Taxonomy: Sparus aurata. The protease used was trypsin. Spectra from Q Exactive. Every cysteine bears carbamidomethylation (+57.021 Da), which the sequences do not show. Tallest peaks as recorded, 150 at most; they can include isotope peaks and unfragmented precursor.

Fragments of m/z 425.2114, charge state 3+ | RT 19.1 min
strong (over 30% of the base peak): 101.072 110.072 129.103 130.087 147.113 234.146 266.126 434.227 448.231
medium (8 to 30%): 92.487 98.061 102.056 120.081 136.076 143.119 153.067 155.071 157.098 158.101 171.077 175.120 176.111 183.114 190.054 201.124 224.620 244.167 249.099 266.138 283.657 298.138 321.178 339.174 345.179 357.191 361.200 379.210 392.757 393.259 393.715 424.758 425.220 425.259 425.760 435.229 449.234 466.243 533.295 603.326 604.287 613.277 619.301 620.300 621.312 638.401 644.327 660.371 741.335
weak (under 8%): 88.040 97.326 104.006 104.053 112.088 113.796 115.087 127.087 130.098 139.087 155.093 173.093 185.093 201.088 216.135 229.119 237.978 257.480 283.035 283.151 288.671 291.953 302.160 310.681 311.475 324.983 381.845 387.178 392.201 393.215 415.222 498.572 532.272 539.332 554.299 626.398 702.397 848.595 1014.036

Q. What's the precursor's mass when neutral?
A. Computed: 1272.612 Da. Method: (m/z − 1.00728) × 3.

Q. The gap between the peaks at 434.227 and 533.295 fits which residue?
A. With a residue mass of 99.068, valine (V) matches the gap of 99.068.

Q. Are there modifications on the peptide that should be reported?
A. Yes - oxidation on M5.

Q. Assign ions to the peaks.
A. y_1 +K (147.113), y_2 +S (234.146), y_4 +AE (434.227), y_5 +V (533.295), b_2 +HQ (266.126), b_3 +I (379.210), b_4 +S (466.243), b_5 +M[Oxidation] (613.277), b_6 +Q (741.335), y_1-H2O (129.103), y_1-NH3 (130.087), y_2-H2O (216.135), y_3-H2O (345.179), y_3-H2O++ (173.093), y_6-NH3 (644.327), b_2-NH3 (249.099), b_3-H2O (361.200), b_4-H2O (448.231), b_4-H2O++ (224.620), b_5-H2O++ (298.138), imm Q (101.072), imm E (102.056), imm M (104.053), imm H (110.072), y_4 M+1 (435.229), b_4-H2O M+1 (449.234)

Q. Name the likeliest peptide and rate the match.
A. HQISM[Oxidation]QVAESK
Match confidence: 0.99
Alternatives: none in contention

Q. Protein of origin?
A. 1-acylglycerol-3-phosphate O-acyltransferase 3 (AGPAT3, A0A671XDA4), residues 185 to 195.

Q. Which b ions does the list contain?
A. b2, b3, b4, b5 and b6.

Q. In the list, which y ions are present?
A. y1, y2, y4 and y5.

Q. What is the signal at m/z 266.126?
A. What appears at m/z 266.126 is b_2, namely the first 2 residues (HQ), charge 1+.